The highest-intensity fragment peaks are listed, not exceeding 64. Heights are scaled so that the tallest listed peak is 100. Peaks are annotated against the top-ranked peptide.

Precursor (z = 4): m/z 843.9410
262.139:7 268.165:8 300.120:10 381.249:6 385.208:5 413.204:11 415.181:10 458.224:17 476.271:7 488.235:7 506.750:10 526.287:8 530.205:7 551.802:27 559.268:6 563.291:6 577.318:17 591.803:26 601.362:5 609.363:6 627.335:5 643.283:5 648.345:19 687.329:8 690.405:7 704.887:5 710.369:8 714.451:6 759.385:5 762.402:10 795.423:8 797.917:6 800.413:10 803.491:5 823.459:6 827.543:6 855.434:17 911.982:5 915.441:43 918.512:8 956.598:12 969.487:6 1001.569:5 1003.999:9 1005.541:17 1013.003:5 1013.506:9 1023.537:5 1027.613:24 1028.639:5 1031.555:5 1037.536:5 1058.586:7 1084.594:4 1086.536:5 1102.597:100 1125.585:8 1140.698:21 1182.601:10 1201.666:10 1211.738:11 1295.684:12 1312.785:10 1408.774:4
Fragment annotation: 1102.597 -> y10, 915.441 -> b8, 551.802 -> y10 2+, 591.803 -> b11 2+, 648.345 -> b12 2+, 855.434 -> b16 2+, 577.318 -> y5, 458.224 -> b8 2+, 1005.541 -> y9, 1295.684 -> b12, 413.204 -> int PSDL, 300.120 -> int PSD, 415.181 -> int LDAD, 1182.601 -> b11, 762.402 -> b14 2+, 1201.666 -> y11, 800.413 -> b7, 506.750 -> b9 2+, 1003.999 -> b19-H2O 2+, 1013.506 -> b19 2+ isotope, 687.329 -> b6, 268.165 -> int PLG, 918.512 -> y8, 1125.585 -> b10, 526.287 -> int PSDLI, 488.235 -> b4, 476.271 -> y4, 690.405 -> y6, 262.139 -> y2, 563.291 -> b10 2+, 609.363 -> int PLGILD, 797.917 -> b15 2+, 559.268 -> b5, 969.487 -> b18 2+, 381.249 -> int PLGI, 803.491 -> y7, 1013.003 -> b19 2+, 627.335 -> int PSDLIT, 704.887 -> b13 2+, 911.982 -> b17 2+, 1086.536 -> b20 2+, 1408.774 -> b13, 1084.594 -> y10-H2O
Best hit: GH[+57.0215]HVAQLDPLGILDADLDSFVPSDLITTIDK
Posterior probability: 30%
Other contenders: GHH[+57.0215]VAQLDPLGILDADLDSFVPSDLITTIDK (confidence 30%); [+57.0215]-GHHVAQLDPLGILDADLDSFVPSDLITTIDK (confidence 10%)
Positional isomers that this scan does not fully resolve.
Observed mass: 3371.735 Da

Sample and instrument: This one is from Mus musculus. Experimental condition: genotype: wild type. Digestion enzyme: trypsin. The fragmentation method was HCD, and the measurements were made on Q Exactive Plus.